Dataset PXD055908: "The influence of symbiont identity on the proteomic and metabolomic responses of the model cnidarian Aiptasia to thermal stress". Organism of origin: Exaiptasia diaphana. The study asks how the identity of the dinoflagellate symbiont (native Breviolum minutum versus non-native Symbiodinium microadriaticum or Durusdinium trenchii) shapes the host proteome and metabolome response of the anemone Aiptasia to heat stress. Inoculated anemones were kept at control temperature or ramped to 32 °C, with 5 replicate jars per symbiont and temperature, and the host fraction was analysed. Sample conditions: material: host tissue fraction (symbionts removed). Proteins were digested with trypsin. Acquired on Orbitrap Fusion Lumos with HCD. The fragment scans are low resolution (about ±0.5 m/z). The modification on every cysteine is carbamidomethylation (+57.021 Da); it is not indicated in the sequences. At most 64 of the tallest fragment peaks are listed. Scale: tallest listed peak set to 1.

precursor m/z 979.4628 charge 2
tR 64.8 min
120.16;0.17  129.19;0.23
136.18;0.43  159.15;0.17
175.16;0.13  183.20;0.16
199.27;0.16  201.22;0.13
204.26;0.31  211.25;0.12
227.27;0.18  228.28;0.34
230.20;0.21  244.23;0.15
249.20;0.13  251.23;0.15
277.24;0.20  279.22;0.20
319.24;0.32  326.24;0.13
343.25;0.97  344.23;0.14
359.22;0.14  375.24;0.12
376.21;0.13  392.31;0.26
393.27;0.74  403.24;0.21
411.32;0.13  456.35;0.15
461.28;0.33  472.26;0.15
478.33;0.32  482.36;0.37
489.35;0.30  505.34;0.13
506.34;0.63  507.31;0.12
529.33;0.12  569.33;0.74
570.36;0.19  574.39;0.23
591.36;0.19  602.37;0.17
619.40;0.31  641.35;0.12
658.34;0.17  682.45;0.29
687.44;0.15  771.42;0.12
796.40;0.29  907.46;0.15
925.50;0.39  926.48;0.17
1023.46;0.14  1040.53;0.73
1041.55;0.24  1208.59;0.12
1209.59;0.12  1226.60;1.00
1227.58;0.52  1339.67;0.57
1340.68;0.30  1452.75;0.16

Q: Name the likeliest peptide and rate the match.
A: INDYLLWDENLSYDGK
Probability: 99%

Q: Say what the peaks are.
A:
| m/z | ion |
|---|---|
| 129.19 | y1-H2O |
| 136.18 | imm Y |
| 159.15 | imm W |
| 204.26 | y2 |
| 211.25 | b2-NH3 |
| 228.28 | b2 |
| 319.24 | y3 |
| 326.24 | b3-NH3 |
| 343.25 | b3 |
| 478.33 | a4 |
| 482.36 | y4 |
| 489.35 | b4-NH3 |
| 506.34 | b4 |
| 507.31 | b4 isotope |
| 569.33 | y5 |
| 570.36 | y5 isotope |
| 591.36 | a5 |
| 602.37 | b5-NH3 |
| 619.40 | b5 |
| 682.45 | y6 |
| 796.40 | y7 |
| 907.46 | y8-H2O |
| 925.50 | y8 |
| 926.48 | y8 isotope |
| 1023.46 | y9-NH3 |
| 1040.53 | y9 |
| 1041.55 | y9 isotope |
| 1208.59 | y10-H2O |
| 1209.59 | y10-NH3 |
| 1226.60 | y10 |
| 1227.58 | y10 isotope |
| 1339.67 | y11 |
| 1340.68 | y11 isotope |
| 1452.75 | y12 |

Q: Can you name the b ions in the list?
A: b2, b3, b4 and b5.

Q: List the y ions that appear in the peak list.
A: y2, y3, y4, y5, y6, y7, y8, y9, y10, y11 and y12.

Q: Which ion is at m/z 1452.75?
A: Assignment for m/z 1452.75: y12, i.e. the last 12 residues (LLWDENLSYDGK), charge 1+.